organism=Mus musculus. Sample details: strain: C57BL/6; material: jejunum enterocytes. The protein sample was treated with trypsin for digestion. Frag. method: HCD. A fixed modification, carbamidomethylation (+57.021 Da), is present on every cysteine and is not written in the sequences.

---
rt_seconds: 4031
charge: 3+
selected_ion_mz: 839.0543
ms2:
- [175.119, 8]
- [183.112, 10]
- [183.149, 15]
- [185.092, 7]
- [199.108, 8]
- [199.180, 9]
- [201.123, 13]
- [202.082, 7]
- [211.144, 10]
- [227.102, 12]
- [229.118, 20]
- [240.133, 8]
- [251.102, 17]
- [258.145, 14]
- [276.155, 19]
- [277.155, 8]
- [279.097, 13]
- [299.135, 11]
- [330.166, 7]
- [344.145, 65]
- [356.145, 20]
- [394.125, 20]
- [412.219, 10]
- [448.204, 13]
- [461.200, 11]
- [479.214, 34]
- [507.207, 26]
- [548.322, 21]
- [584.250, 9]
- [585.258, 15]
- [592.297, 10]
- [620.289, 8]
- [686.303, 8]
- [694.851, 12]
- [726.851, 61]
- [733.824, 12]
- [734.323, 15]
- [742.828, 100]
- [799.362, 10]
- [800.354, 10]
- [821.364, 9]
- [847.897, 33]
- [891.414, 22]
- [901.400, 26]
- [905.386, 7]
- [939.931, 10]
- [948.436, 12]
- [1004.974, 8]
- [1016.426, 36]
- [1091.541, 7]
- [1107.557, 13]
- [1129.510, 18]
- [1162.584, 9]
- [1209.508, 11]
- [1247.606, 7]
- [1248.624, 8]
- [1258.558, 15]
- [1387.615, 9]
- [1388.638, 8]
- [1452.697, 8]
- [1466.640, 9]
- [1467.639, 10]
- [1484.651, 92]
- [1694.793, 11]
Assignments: 183.149 PL-CO internal | 185.092 SP internal | 199.108 PE-CO internal | 201.123 a2 | 202.082 NS internal | 211.144 PL internal | 227.102 PE internal | 229.118 b2 | 251.102 DY-CO internal | 258.145 y2-H2O | 276.155 y2 | 277.155 YL internal | 279.097 DY internal | 299.135 NSP internal | 330.166 IDT internal | 344.145 b3 | 356.145 PEE internal | 394.125 DDY internal | 412.219 LNSP internal | 448.204 y4 | 479.214 a4 | 507.207 b4 | 585.258 y5 | 592.297 a5 | 620.289 b5 | 686.303 y6 | 733.824 y13-H2O++ | 734.323 y13-H2O++ iso1 | 742.828 y13++ | 799.362 y14++ | 800.354 y7 | 821.364 b7 | 847.897 y15++ | 891.414 y16++ | 901.400 y8 | 939.931 y17-NH3++ | 948.436 y17++ | 1004.974 y18++ | 1016.426 y9 | 1129.510 y10 | 1258.558 y11 | 1466.640 y13-H2O | 1467.639 y13-NH3 | 1484.651 y13 | 1694.793 y15
Call: LDDYLNSPLPEEIDTNTHGDEK [very high, 99%]
Modified residues: none
Elemental formula: C107H163N27O43
Calculated monoisotopic mass: 2514.1398 Da
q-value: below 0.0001
Protein match: Chloride intracellular channel protein 5 (Clic5, Q8BXK9)
Protein positions: 148-169
Species: Mus musculus
Precursor neutral mass: 2514.141 Da